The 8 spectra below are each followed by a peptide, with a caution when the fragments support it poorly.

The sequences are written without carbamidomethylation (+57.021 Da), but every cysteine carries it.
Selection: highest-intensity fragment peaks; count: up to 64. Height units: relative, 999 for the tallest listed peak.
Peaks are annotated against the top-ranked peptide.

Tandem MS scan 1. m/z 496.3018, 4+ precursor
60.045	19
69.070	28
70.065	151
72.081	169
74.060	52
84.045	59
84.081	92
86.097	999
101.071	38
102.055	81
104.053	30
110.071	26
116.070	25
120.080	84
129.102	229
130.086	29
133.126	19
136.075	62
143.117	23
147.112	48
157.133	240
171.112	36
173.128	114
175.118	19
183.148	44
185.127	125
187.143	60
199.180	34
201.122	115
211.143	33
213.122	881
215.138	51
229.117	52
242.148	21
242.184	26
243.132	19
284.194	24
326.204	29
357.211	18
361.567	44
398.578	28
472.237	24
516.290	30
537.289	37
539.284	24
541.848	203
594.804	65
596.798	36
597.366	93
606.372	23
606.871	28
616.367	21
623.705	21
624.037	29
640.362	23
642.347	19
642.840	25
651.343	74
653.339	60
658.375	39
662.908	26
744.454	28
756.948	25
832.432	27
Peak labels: y1 +K 147.112, y1²⁺ 74.060, y5 616.367, y6 +K 744.454, y9²⁺ +PLK 541.848, y9³⁺ 361.567, y10²⁺ +E 606.372, y11²⁺ +I 662.908, y13²⁺ +ST 756.948, y16³⁺ +KDL 623.705, b2 +IK 242.184, b3 +D 357.211, b6 +LST 658.375, y1-H2O 129.102, y1-NH3 130.086, y10-H2O²⁺ 597.366, b6-H2O 640.362, immonium S 60.045, immonium P 70.065, immonium E-H2O 84.045, immonium K-NH3 84.081, immonium L/I 86.097, immonium E 102.055, y10²⁺ iso1 606.871, y16³⁺ iso1 624.037
Interpretation: IKDLSTIEPLKKLENLK
ID confidence: very high
Next best: -
Precursor mass error: -2.1 ppm
Intensity explained: 46%
Protein: Acidic leucine-rich nuclear phosphoprotein 32 family member A (ANP32A, P39687)
Residues: 100-116
Order not fixed by the main ion series: S5-T6, P9-K11, L13-L16

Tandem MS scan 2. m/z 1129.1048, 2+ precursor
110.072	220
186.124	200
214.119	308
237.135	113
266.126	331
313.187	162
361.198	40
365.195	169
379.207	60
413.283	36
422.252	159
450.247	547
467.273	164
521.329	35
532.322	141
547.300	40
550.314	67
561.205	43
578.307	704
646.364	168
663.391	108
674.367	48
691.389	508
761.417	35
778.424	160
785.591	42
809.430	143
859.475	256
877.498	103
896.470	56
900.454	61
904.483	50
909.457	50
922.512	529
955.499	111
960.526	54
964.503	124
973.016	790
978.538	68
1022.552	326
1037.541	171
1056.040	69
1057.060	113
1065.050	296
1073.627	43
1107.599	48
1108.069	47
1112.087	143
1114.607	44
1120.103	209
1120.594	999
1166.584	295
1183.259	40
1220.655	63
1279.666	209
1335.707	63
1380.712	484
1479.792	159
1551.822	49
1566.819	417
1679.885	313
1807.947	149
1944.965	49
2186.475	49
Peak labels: y5 532.322, y6 +N 646.364, y7 +Y 809.430, y8 +L 922.512, y9 +D 1037.541, y10 +E 1166.584, y11 +L 1279.666, y12 +T 1380.712, y13 +V 1479.792, y14 +S 1566.819, y15 +L 1679.885, y16 +Q 1807.947, y16²⁺ 904.483, y17²⁺ +H 973.016, y18²⁺ +V 1022.552, b2 +NV 214.119, b3 +V 313.187, b4 +H 450.247, b5 +Q 578.307, b6 +L 691.389, b7 +S 778.424, b8 +V 877.498, b9 +T 978.538, b11 +LE 1220.655, b12 +D 1335.707, b19²⁺ 1056.040, y17-NH3²⁺ 964.503, b6-NH3 674.367, b8-H2O 859.475, b9-H2O 960.526, b10-H2O 1073.627, a2 186.124, a4 422.252, a5 550.314, a6 663.391, precursor-H2O²⁺ 1120.103, precursor-NH3²⁺ 1120.594, VH internal 237.135, HQ internal 266.126, VHQ internal 365.195, HQL internal 379.207, immonium H 110.072
Interpretation: NVVHQLSVTLEDLYNGATRK
ID confidence: high
Next best: -
Precursor mass error: +3.9 ppm
Intensity explained: 87%
Order not fixed by the main ion series: N1-V2, G16-R19

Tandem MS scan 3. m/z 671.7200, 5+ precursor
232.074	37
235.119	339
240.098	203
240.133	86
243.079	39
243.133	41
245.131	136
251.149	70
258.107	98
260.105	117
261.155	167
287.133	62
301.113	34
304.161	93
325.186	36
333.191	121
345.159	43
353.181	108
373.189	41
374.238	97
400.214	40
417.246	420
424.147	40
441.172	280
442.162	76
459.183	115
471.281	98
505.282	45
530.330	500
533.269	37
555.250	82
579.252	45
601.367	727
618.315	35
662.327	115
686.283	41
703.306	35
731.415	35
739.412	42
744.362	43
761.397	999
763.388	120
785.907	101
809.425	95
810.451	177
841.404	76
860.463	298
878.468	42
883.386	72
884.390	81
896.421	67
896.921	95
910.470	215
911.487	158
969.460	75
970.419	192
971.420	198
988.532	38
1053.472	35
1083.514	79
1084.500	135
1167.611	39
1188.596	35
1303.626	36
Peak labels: y2 +ER 304.161, y3 +I 417.246, y4 +I 530.330, y5 +A 601.367, y6 +C 761.397, y7 +V 860.463, y8 +Q 988.532, y10 +EA 1188.596, y11 +D 1303.626, b2 +IM 245.131, b3 +Q 373.189, b6 +NTD 703.306, y2-NH3 287.133, y3-NH3 400.214, y6-NH3 744.362, b6-NH3 686.283, CA internal 232.074, PH internal 235.119, IE internal 243.133, HL internal 251.149, MQ internal 260.105, CAI internal 345.159, QNTD internal 459.183
Interpretation: IMQNTDPHSQ[Deamidated]EYVEHLKDEAQVCAIIER
ID confidence: very low
Next best: IMQNTDPHSQEYVEHLKDEAQVCAIIER via the M+1 peak (very low); IMQN[Deamidated]TDPHSQEYVEHLKDEAQVCAIIER (very low)

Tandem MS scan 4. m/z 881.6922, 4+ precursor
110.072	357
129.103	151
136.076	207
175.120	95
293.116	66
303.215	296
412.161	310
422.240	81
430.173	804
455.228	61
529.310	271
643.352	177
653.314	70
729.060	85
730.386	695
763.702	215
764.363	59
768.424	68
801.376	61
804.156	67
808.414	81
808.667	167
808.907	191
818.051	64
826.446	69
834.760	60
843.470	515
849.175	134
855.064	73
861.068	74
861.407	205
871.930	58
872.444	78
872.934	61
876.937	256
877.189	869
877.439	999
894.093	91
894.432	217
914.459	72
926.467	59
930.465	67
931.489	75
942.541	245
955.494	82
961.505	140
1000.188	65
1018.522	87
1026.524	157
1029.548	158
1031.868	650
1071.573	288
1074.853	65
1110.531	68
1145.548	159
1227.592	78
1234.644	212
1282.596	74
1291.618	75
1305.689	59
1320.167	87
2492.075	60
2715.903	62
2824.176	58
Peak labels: y1 +R 175.120, y2 +K 303.215, y4 +PE 529.310, y5 +N 643.352, y6 +S 730.386, y7 +L 843.470, y7²⁺ 422.240, y8 +V 942.541, y9 +E 1071.573, y10 +Y 1234.644, y11 +A 1305.689, y16²⁺ 955.494, y18³⁺ +KF 729.060, y23²⁺ 1320.167, y27³⁺ 1031.868, y28⁴⁺ +H 808.414, y29⁴⁺ +Y 849.175, b2 +EY 293.116, b3 +H 430.173, b20³⁺ 763.702, b21³⁺ +Y 818.051, b22³⁺ +E 861.068, b23³⁺ +V 894.093, y7-NH3 826.446, b3-H2O 412.161, b22-NH3²⁺ 1282.596, precursor-H2O⁴⁺ 876.937, precursor-NH3⁴⁺ 877.189, PDKN internal 455.228, immonium H 110.072, immonium Y 136.076, y28⁴⁺ iso1 808.667, b22³⁺ iso1 861.407, precursor-NH3⁴⁺ iso1 877.439, b23³⁺ iso1 894.432
Interpretation: EYHPDKNPNAGDKFKEISFAYEVLSNPEKR via the M+1 peak
ID confidence: moderate
Next best: EYHPDKN[Deamidated]PNAGDKFKEISFAYEVLSNPEKR (very low); EYHPDKNPN[Deamidated]AGDKFKEISFAYEVLSNPEKR (very low)
Protein: DnaJ homolog subfamily A member 2 (DNAJA2, O60884)
Residues: 34-63

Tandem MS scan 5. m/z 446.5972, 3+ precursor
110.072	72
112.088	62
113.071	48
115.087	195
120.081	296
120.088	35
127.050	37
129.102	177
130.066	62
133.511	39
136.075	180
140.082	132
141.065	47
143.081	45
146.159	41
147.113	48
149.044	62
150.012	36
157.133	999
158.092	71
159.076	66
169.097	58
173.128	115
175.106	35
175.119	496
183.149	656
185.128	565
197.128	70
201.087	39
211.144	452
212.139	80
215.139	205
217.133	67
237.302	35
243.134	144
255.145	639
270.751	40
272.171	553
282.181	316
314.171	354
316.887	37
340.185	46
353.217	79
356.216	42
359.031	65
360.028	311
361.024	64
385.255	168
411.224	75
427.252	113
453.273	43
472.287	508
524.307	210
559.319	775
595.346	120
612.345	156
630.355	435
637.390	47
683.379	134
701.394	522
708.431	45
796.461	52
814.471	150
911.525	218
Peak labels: y1 +R 175.119, y2 +P 272.171, y3 +I 385.255, y4 +S 472.287, y5 +S 559.319, y6 +A 630.355, y7 +A 701.394, y8 +L 814.471, y9 +P 911.525, b2 +AL 185.128, b3 +E 314.171, b4 +L 427.252, b5 +P 524.307, b6 +L 637.390, b7 +A 708.431, y1-NH3 158.092, y2-NH3 255.145, y6-H2O 612.345, y7-H2O 683.379, y8-H2O 796.461, a2 157.133, AA-CO internal 115.087, AS-H2O internal 141.065, AA internal 143.081, AS internal 159.076, LP-CO internal 183.149, LP internal 211.144, LE-CO internal 215.139, LE internal 243.134, PLA internal 282.181, ELP internal 340.185, PLAA internal 353.217, LEL internal 356.216, LELP internal 453.273, immonium R-NH3 112.088
Interpretation: ALELPLAASSIPR
ID confidence: very high
Next best: -
Precursor mass error: -1.3 ppm
Intensity explained: 79%
Protein: Microtubule-associated protein 1S (MAP1S, Q66K74)
Residues: 623-635
Order not fixed by the main ion series: A1-L2

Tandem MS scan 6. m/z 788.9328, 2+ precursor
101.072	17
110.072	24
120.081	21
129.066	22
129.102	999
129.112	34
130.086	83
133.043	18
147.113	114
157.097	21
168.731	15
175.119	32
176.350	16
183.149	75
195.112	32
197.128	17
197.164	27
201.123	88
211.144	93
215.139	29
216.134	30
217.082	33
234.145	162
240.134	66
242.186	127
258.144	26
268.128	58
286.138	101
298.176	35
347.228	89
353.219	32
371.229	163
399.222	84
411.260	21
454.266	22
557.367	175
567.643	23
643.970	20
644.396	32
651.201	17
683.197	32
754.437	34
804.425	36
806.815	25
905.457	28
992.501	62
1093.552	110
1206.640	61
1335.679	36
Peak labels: y1 +K 147.113, y2 +S 234.145, y3 +I 347.228, y5 +PI 557.367, y6 +S 644.396, y7 +C 804.425, y9 +ST 992.501, y10 +T 1093.552, y11 +L 1206.640, y12 +E 1335.679, b2 +IK 242.186, b3 +E 371.229, y1-H2O 129.102, y1-NH3 130.086, y2-H2O 216.134, b3-H2O 353.219, SPI internal 298.176, SPII internal 411.260, immonium C(cam) 133.043
Interpretation: IKELTSTCSPIISK
ID confidence: very high
Next best: -
Precursor mass error: -2.0 ppm
Intensity explained: 68%
Protein: Heat shock 70 kDa protein 4 (HSPA4, P34932)
Residues: 772-785
Order not fixed by the main ion series: I1-K2, S6-T7, P10-I11

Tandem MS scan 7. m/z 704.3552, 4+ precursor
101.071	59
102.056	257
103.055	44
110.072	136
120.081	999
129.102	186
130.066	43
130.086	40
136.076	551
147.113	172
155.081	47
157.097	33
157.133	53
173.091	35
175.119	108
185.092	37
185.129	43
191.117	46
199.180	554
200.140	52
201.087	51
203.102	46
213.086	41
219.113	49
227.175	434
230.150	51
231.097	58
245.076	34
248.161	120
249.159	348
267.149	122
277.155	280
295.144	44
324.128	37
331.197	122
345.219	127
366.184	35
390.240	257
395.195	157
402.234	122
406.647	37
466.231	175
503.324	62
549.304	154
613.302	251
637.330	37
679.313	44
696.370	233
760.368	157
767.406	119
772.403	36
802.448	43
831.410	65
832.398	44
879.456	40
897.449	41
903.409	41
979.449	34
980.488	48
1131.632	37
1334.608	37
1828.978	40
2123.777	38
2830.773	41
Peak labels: y1 +K 147.113, y2 +T 248.161, y3 +M[Oxidation] 395.195, y4 +A 466.231, y5 +F 613.302, y6 +F 760.368, y7 +A 831.410, b2 +IL 227.175, b3 +Y 390.240, b4 +L 503.324, y1-H2O 129.102, y1-NH3 130.086, y2-H2O 230.150, y3-CH4SO 331.197, y4-CH4SO 402.234, y5-CH4SO 549.304, y6-CH4SO 696.370, y7-CH4SO 767.406, a2 199.180, AT-H2O internal 155.081, AT internal 173.091, TT-H2O internal 185.092, AF-CO internal 191.117, EA internal 201.087, TT internal 203.102, TE-H2O internal 213.086, AF internal 219.113, TE internal 231.097, LY-CO internal 249.159, FF-CO internal 267.149, LY internal 277.155, FF internal 295.144, GEH internal 324.128, AFF internal 366.184, immonium Q 101.071, immonium E 102.056, immonium H 110.072, immonium F 120.081, immonium Y 136.076
Interpretation: ILYLINQGEHLGTTEATEAFFAM[Oxidation]TK
ID confidence: high
Next best: -
Precursor mass error: -1.0 ppm
Intensity explained: 85%
Protein: Coatomer subunit gamma-1 (COPG1, Q9Y678)
Residues: 51-75
Order not fixed by the main ion series: I5-E18

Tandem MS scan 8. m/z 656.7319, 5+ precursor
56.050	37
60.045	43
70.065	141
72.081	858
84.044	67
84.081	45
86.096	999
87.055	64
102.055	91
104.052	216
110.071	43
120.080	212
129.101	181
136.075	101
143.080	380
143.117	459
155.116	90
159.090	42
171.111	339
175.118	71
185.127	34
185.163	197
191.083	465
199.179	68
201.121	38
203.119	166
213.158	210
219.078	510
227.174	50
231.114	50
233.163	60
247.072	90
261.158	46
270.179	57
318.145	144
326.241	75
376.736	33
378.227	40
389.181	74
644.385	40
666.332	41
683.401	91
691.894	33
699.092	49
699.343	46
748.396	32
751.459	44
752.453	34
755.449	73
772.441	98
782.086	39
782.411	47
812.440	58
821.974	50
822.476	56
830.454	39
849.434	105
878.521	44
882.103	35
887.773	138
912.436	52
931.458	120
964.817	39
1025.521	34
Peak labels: y1 +R 175.118, y5 644.385, y6 +W 830.454, y18³⁺ 748.396, y19³⁺ +T 782.086, y21³⁺ +SD 849.434, y22³⁺ +D 887.773, y23³⁺ +M 931.458, b2 +SM 219.078, b3 +V 318.145, b4 +A 389.181, a1 60.045, a2 191.083, VA-CO internal 143.117, VA internal 171.111, MV-CO internal 203.119, MV internal 231.114, MD internal 247.072, VAV internal 270.179, immonium V 72.081, immonium E-H2O 84.044, immonium K-NH3 84.081, immonium L/I 86.096, immonium N 87.055, immonium E 102.055, immonium M 104.052, immonium F 120.080, immonium Y 136.075, immonium W 159.090
Interpretation: SMVAVMDSDTTGKLGFEEFKYLWNNIKR
ID confidence: high
Next best: -
Precursor mass error: +3.9 ppm
Intensity explained: 68%
Protein: Calpain small subunit 1 (CAPNS1, P04632)
Residues: 146-173
Order not fixed by the main ion series: S1-M2, S8-D9, T11-L22, N24-K27

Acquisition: The biological source of the sample is Homo sapiens. Digestion: trypsin. Fragmented using HCD.